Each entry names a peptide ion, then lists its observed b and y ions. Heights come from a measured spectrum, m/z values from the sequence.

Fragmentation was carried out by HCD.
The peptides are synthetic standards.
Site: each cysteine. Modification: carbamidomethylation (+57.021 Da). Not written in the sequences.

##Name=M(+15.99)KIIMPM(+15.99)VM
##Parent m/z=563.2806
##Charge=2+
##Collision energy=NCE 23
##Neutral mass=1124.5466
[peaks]
439.221 : 100 b7²⁺, 493.215 : 96 y4, 633.346 : 94 b5,
877.434 : 83 b7, 488.755 : 78 b8²⁺, 249.127 : 56 y2,
502.306 : 33 b4, 624.255 : 32 y5, 150.058 : 28 y1,
976.503 : 26 b8, 389.222 : 10 b3, 365.703 : 10 b6²⁺,
276.138 : 8 b2, 396.162 : 5 y3, 730.399 : 4 b6,
737.339 : 4 y6
$$$$

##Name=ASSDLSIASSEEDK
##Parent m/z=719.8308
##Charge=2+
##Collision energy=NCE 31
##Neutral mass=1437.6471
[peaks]
765.326 : 100 y7, 965.442 : 99 y9, 694.289 : 48 y6,
878.410 : 47 y8, 361.135 : 28 b4, 159.076 : 21 b2,
607.257 : 20 y5, 1078.526 : 20 y10, 262.140 : 15 y2,
1280.585 : 13 y12, 1193.553 : 12 y11, 474.219 : 10 b5,
520.225 : 10 y4, 391.182 : 9 y3, 561.251 : 7 b6,
147.113 : 4 y1, 246.108 : 2 b3, 1367.617 : 1 y13,
674.336 : 1 b7, 745.373 : 1 b8
$$$$

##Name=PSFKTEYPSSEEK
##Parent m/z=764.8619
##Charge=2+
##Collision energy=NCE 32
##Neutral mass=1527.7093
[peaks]
1069.468 : 100 y9, 676.315 : 93 y6, 839.378 : 48 y7,
968.421 : 34 y8, 185.092 : 31 b2, 1197.563 : 31 y10,
460.255 : 20 b4, 853.409 : 20 b7, 672.820 : 19 y11²⁺,
599.285 : 19 y10²⁺, 716.336 : 17 y12²⁺, 147.113 : 16 y1,
492.230 : 14 y4, 1344.632 : 12 y11, 1431.664 : 12 y12,
690.346 : 11 b6, 579.262 : 11 y5, 332.160 : 10 b3,
1253.568 : 5 b11, 405.198 : 4 y3, 561.303 : 4 b5,
1037.494 : 3 b9
$$$$

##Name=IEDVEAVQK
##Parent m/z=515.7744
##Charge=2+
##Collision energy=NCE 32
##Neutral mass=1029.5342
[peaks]
788.415 : 100 y7, 917.457 : 68 y8, 243.134 : 59 b2,
275.171 : 43 y2, 574.320 : 43 y5, 147.113 : 39 y1,
445.277 : 30 y4, 358.161 : 23 b3, 673.388 : 21 y6,
374.240 : 21 y3
$$$$

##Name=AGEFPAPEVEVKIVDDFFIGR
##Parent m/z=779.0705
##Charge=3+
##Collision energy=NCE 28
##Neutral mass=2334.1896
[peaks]
966.017 : 100 y17²⁺, 258.108 : 35 b3, 881.972 : 32 y15²⁺,
917.491 : 11 y16²⁺, 1039.552 : 11 y18²⁺, 405.177 : 10 b4,
129.066 : 8 b2, 869.415 : 4 y7, 754.388 : 4 y6,
1081.568 : 4 y9, 1209.663 : 3 y10, 968.484 : 3 y8,
639.361 : 3 y5, 573.267 : 2 b6, 768.925 : 2 y13²⁺,
502.230 : 2 b5, 232.140 : 2 y2, 1308.731 : 2 y11,
1437.774 : 2 y12, 1132.583 : 1 y20²⁺, 345.224 : 1 y3,
654.869 : 1 y11²⁺, 605.335 : 1 y10²⁺
$$$$

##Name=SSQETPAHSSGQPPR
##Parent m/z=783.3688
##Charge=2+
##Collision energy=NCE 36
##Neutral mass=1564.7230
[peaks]
1033.517 : 100 y10, 728.369 : 40 y7, 865.427 : 21 y8,
369.224 : 18 y3, 433.217 : 18 y8²⁺, 1263.608 : 14 y12,
641.337 : 13 y6, 1134.565 : 12 y11, 936.465 : 12 y9,
303.130 : 12 b3, 432.173 : 11 b4
$$$$

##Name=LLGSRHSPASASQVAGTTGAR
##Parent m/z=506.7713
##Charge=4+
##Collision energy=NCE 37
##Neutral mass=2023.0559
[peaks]
562.294 : 100 y6, 633.331 : 78 y7, 646.839 : 40 b13²⁺,
582.810 : 38 b12²⁺, 539.294 : 38 b11²⁺, 503.775 : 33 b10²⁺,
404.225 : 23 y4, 175.119 : 23 y1, 460.259 : 22 b9²⁺,
505.273 : 19 y5, 751.421 : 18 b7, 303.178 : 17 y3,
732.400 : 12 y8, 227.175 : 8 b2, 696.373 : 6 b14²⁺,
1164.612 : 5 b12, 376.214 : 5 b7²⁺, 474.249 : 5 y10²⁺,
664.389 : 5 b6, 919.511 : 4 b9, 251.145 : 4 b7³⁺,
527.330 : 3 b5, 1006.543 : 3 b10, 1077.580 : 2 b11,
246.156 : 2 y2
$$$$

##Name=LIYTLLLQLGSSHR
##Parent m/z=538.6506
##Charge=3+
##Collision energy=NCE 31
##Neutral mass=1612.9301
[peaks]
694.388 : 100 y12²⁺, 543.263 : 98 y5, 227.175 : 83 b2,
784.406 : 63 y7, 656.347 : 62 y6, 897.490 : 50 y8,
175.119 : 34 y1, 612.857 : 32 y11²⁺, 491.286 : 31 b4,
562.333 : 25 y10²⁺, 1010.574 : 23 y9, 604.370 : 15 b5,
449.249 : 15 y8²⁺, 505.791 : 15 y9²⁺, 750.930 : 14 y13²⁺,
486.242 : 14 y4, 720.417 : 10 b13²⁺, 399.210 : 6 y3
$$$$

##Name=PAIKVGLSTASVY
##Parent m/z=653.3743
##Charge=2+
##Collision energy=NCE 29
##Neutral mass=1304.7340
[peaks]
513.303 : 100 b11²⁺, 182.081 : 78 y1, 1025.599 : 68 b11,
281.150 : 62 y2, 169.097 : 60 b2, 469.787 : 52 b10²⁺,
938.567 : 39 b10, 282.181 : 30 b3, 679.450 : 30 b7,
766.482 : 23 b8, 410.276 : 22 b4, 509.345 : 22 b5,
867.530 : 17 b9, 434.269 : 17 b9²⁺, 562.837 : 12 b12²⁺,
1124.667 : 12 b12, 1137.651 : 11 y11, 566.366 : 11 b6,
1024.567 : 9 y10, 368.182 : 9 y3, 1208.688 : 6 y12,
383.745 : 4 b8²⁺, 439.219 : 3 y4, 627.298 : 2 y6,
896.472 : 2 y9
$$$$